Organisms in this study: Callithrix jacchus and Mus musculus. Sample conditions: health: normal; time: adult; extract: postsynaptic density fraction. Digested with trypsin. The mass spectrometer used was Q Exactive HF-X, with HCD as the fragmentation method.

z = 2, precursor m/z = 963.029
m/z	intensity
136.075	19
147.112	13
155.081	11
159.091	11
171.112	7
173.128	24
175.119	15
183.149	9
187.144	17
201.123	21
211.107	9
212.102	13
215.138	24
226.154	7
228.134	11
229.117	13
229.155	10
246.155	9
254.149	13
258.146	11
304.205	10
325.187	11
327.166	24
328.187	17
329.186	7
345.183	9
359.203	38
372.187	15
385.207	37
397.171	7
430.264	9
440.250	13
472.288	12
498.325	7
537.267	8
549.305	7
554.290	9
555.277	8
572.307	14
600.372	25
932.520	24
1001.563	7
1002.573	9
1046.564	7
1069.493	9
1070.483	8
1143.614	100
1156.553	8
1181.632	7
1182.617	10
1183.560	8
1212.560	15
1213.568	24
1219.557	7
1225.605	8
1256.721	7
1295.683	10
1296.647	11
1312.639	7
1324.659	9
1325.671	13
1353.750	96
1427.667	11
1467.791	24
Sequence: SISGLNPLPNPSYLLPSR 0.99
Monoisotopic mass: 1924.0418 Da
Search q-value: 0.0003
Taxon: Callithrix jacchus
Residues the ladder does not order: S1-I2, S3-L5, P7-L8, P11-L14, P16-S17
Matched peaks:
136.075  immonium Y
171.112  int. GL
173.128  a2
175.119  y1
201.123  b2
212.102  int. NP
228.134  int. LN
258.146  int. ISG
325.187  int. LNP
327.166  b4-H2O
359.203  y3
372.187  int. SGLN
440.250  b5-H2O
472.288  y4
554.290  b6-H2O
555.277  b6-NH3
572.307  b6
932.520  y8
1046.564  y9
1143.614  y10
1353.750  y12
1467.791  y13